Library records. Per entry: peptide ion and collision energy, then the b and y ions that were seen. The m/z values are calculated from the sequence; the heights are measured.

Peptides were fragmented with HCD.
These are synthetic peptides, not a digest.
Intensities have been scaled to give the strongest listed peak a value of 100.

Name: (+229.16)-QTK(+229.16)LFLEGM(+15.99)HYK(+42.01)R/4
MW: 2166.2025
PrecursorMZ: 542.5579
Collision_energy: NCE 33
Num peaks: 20
120.081 16 imm. F
175.119 18 y1
323.177 69 y4++
345.224 24 y2
358.229 4 b1
396.695 6 y5++
408.771 27 b3++
425.205 49 y6++
459.276 8 b2
465.313 66 b4++
508.288 92 y3
538.847 100 b5++
553.981 12 b10+++
595.389 66 b6++
645.347 56 y4
659.910 91 b7++
665.038 6 b12+++
688.421 94 b8++
761.939 27 b9++
849.404 6 y6

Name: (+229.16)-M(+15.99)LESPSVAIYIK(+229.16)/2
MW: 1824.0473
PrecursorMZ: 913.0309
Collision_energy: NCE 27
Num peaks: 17
376.276 100 y1
377.206 42 b1
489.360 40 y2
490.290 21 b2
619.332 67 b3
652.423 75 y3
706.364 52 b4
765.507 17 y4
836.544 31 y5
989.518 27 b7
1060.555 16 b8
1119.698 57 y8
1173.639 28 b9
1206.729 47 y9
1335.772 10 y10
1336.702 17 b10
1448.856 20 y11

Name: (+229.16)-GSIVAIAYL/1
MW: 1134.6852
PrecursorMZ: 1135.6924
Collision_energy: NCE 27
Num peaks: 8
287.192 1 b1
374.224 5 b2
487.308 21 b3
586.376 43 b4
657.413 74 b5
770.497 100 b6
841.534 100 b7
1004.598 49 b8

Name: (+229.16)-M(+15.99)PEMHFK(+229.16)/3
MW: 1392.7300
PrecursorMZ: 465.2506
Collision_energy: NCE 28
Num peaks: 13
262.176 1 y2++
330.705 51 y3++
376.276 45 y1
377.206 11 b1
396.225 40 y4++
436.204 30 b5++
509.273 9 y6++
509.738 4 b6++
523.344 100 y2
603.301 22 b3
660.403 13 y3
734.341 26 b4
791.444 2 y4

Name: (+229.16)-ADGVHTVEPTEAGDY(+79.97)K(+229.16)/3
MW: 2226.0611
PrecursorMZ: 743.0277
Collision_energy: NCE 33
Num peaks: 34
355.195 46 b5++
367.670 3 y3++
376.276 10 y1
396.181 8 y4++
405.719 84 b6++
416.234 10 b2
431.699 8 y5++
455.253 25 b7++
473.256 3 b3
496.220 2 y6++
519.775 100 b8++
546.744 2 y7++
568.301 8 b9++
572.324 26 b4
595.271 42 y8++
618.825 4 b10++
619.305 21 y2
659.792 3 y9++
683.346 12 b11++
709.383 12 b5
718.865 7 b12++
734.332 8 y3
747.375 1 b13++
791.354 36 y4
804.889 2 b14++
810.431 6 b6
862.391 23 y5
909.499 7 b7
991.434 4 y6
1038.542 22 b8
1092.481 6 y7
1189.534 26 y8
1318.577 2 y9
1417.645 2 y10